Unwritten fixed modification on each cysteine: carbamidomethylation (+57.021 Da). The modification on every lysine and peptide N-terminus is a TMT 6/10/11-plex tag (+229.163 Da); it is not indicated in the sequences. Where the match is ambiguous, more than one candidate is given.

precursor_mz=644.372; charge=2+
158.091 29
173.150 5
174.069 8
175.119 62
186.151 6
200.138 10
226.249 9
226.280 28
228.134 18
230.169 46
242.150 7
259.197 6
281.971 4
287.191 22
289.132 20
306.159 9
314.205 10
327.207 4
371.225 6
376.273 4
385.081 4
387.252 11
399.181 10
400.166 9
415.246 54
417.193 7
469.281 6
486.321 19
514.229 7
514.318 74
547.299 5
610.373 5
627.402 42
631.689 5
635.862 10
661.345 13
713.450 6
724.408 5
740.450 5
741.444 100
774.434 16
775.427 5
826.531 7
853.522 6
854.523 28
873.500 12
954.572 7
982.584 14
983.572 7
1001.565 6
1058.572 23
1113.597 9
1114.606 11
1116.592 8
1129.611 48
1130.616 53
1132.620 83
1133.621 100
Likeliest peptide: GQVLNIQMR [99%]
Chemical formula: C52[13C]4H99N16[15N]O15S
Monoisotopic mass: 1286.7332 Da
Intensity explained: 57%
Neutral mass: 1286.729 Da
Stretches of unproven order: none
Ions assigned:
158.09 y1-NH3
175.12 y1
200.14 internal-QV-CO
228.13 internal-QV
230.17 whole tag
242.15 internal-IQ
259.20 a1
287.19 b1
289.13 y2-NH3
306.16 y2
387.25 a2
415.25 b2
417.19 y3-NH3
486.32 a3
514.32 b3
547.30 y4
610.37 b4-NH3
627.40 b4
635.86 precursor-NH3 2+
661.35 y5
713.45 a5
741.44 b5
774.43 y6
826.53 a6
854.52 b6
873.50 y7
982.58 b7
1001.57 y8

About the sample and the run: Derived from Homo sapiens. Experimental condition: strain: SaOS-2; material: osteosarcoma cells; tmt mix: MST4 overexpression and empty vector control, three replicates each. Proteolysis: trypsin. Instrument used: Orbitrap Fusion. Fragmentation used: HCD.